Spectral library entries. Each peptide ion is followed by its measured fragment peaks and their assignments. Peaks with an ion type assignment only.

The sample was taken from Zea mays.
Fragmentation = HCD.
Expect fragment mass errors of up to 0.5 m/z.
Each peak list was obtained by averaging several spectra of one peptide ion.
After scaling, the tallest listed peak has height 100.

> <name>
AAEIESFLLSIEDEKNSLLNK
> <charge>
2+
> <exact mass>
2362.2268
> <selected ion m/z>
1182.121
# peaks
129.0   37 y1-H2O
143.0   45 b2
243.1   30 y2-H2O
261.1   30 y2
272.1   100 b3
357.2   18 a4 or y3-NH3
374.1   49 y3
385.2   50 b4
487.3   21 y4
514.2   40 b5
574.3   33 y5
583.3   17 b6-H2O
601.2   29 b6
602.1   16 b6 M+1
688.3   59 y6
689.3   18 y6 M+1
730.3   43 b7-H2O
748.4   33 b7
816.4   36 y7
882.1   31 y15^2
945.5   34 y8
956.4   17 b9-H2O
1043.5   21 b10-H2O or y9-NH3
1060.6   34 y9
1111.3   35 y19^2
1173.0   30 precursor-H2O^2
1189.5   64 y10
1190.5   31 y10 M+1
1302.7   36 y11
1303.7   23 y11 M+1
1389.7   75 y12
1390.7   37 y12 M+1
1502.8   45 y13
1503.9   29 y13 M+1
1616.0   53 y14
$$$$
Confidence: high, 99%